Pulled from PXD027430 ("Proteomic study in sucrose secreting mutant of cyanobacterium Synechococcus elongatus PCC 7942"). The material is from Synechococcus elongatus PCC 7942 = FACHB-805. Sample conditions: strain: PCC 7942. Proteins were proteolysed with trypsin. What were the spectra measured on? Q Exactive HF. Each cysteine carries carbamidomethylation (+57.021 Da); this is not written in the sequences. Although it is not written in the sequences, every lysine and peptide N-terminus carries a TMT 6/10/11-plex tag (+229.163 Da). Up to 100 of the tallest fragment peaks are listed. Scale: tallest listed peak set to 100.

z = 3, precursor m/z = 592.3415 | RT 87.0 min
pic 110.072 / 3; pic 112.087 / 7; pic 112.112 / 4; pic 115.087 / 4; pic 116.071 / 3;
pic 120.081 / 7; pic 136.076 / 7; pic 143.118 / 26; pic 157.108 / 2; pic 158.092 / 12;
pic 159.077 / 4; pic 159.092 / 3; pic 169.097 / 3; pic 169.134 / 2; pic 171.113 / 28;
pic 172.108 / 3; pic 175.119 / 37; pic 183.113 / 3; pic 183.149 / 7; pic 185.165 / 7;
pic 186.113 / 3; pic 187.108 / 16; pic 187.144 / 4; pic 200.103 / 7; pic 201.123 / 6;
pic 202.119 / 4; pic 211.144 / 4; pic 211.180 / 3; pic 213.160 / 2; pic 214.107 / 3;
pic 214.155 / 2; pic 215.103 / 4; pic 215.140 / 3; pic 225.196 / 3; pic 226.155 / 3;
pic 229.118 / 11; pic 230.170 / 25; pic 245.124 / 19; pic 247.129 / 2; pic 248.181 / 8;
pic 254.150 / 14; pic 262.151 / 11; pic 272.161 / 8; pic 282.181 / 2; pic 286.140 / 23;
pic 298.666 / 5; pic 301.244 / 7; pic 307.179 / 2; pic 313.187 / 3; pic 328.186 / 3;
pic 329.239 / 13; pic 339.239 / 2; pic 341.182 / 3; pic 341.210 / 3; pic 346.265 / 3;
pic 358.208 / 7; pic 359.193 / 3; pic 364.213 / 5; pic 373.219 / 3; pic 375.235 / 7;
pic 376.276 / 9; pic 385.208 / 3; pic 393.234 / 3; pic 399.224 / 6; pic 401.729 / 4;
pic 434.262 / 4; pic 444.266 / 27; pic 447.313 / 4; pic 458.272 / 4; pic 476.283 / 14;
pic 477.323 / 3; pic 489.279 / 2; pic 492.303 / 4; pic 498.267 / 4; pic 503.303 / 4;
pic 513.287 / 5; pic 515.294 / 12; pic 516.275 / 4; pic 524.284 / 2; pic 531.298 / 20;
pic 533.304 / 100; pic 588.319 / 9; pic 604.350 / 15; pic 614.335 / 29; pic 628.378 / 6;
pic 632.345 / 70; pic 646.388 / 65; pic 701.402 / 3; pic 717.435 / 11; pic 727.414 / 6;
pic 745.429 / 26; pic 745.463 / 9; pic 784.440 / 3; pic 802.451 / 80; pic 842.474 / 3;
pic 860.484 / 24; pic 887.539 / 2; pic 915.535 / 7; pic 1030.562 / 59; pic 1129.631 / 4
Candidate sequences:
  VDSTLGLDVIGTLSR (prob. 0.99)
Modified residues: only the fixed ones; Molecular formula: C74[13C]4H136N19[15N]O26; Precursor mass error: -0.7 ppm; Share of listed intensity explained: 84%; Bonds covered: 14 of 14; Protein: Band 7 protein (SEA0026, Q54705); Taxon: Synechococcus elongatus; Precursor neutral mass: 1774.003 Da; Order not shown by the fragments: none
Labelled peaks:
| m/z | ion |
|---|---|
| 112.087 | imm R-NH3 |
| 143.118 | internal-LG-CO |
| 157.108 | y1-H2O |
| 158.092 | y1-NH3 |
| 159.077 | internal-GT |
| 171.113 | internal-LG |
| 175.119 | y1 |
| 183.113 | internal-LS-H2O |
| 185.165 | internal-VI-CO |
| 187.108 | internal-DV-CO |
| 187.144 | internal-TL-CO |
| 201.123 | internal-LS |
| 213.160 | internal-VI |
| 215.103 | internal-DV |
| 215.140 | internal-TL |
| 229.118 | internal-LD |
| 230.170 | whole tag |
| 245.124 | y2-NH3 |
| 254.150 | internal-TLG-H2O |
| 262.151 | y2 |
| 272.161 | internal-TLG |
| 286.140 | internal-GLD |
| 301.244 | a1 |
| 328.186 | internal-LDV |
| 329.239 | b1 |
| 358.208 | y3-NH3 |
| 359.193 | internal-STLG |
| 375.235 | y3 |
| 385.208 | internal-GLDV |
| 399.224 | internal-LGLD |
| 444.266 | b2 |
| 458.272 | y4-H2O |
| 476.283 | y4 |
| 503.303 | a3 |
| 513.287 | b3-H2O |
| 515.294 | y5-H2O |
| 516.275 | y5-NH3 |
| 531.298 | b3 |
| 533.304 | y5 |
| 604.350 | a4 |
| 614.335 | b4-H2O |
| 628.378 | y6-H2O |
| 632.345 | b4 |
| 646.388 | y6 |
| 717.435 | a5 |
| 727.414 | b5-H2O |
| 745.429 | b5 |
| 745.463 | y7 |
| 784.440 | b6-H2O |
| 802.451 | b6 |
| 842.474 | y8-H2O |
| 860.484 | y8 |
| 887.539 | a7 |
| 915.535 | b7 |
| 1030.562 | b8 |
| 1129.631 | b9 |